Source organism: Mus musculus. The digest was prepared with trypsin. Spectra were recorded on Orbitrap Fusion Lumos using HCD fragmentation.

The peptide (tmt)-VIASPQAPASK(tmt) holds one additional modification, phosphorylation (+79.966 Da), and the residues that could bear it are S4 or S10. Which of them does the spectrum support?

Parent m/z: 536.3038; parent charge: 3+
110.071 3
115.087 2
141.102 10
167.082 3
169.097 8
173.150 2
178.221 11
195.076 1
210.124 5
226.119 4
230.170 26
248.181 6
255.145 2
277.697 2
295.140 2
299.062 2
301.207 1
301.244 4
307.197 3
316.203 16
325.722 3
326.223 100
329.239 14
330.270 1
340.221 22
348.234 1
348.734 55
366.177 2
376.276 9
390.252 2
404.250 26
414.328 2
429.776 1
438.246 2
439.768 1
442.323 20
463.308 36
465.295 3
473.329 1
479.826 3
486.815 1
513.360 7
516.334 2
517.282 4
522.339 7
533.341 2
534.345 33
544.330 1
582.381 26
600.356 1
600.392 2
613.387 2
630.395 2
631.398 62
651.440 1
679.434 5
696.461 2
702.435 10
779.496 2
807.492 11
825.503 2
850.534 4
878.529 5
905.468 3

The site that agrees with y(2) at 463.308, y(3) at 534.345 and y(4) at 631.398 is S4 and not S10. The site of modification is S4; the peptide is (tmt)-VIAS(ph)PQAPASK(tmt).

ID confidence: 99%
Annotated peaks: y(1) +K(tmt) 376.276 | y(2) +S 463.308 | y(3) +A 534.345 | y(4) +P 631.398 | y(4)++ 316.203 | y(5) +A 702.435 | b(1) +(tmt)-V 329.239 | b(2) +I 442.323 | b(3) +A 513.360 | b(6) +S(ph)PQ 905.468 | y(3)-H2O 516.334 | y(4)-H2O 613.387 | y(4)-H2O++ 307.197 | b(4)-H3PO4 582.381 | b(5)-H3PO4 679.434 | b(6)-H3PO4 807.492 | b(7)-H3PO4 878.529 | a(1) 301.244 | a(2) 414.328 | internal-AP-CO 141.102 | internal-AP 169.097 | internal-PQ 226.119 | whole tag 230.170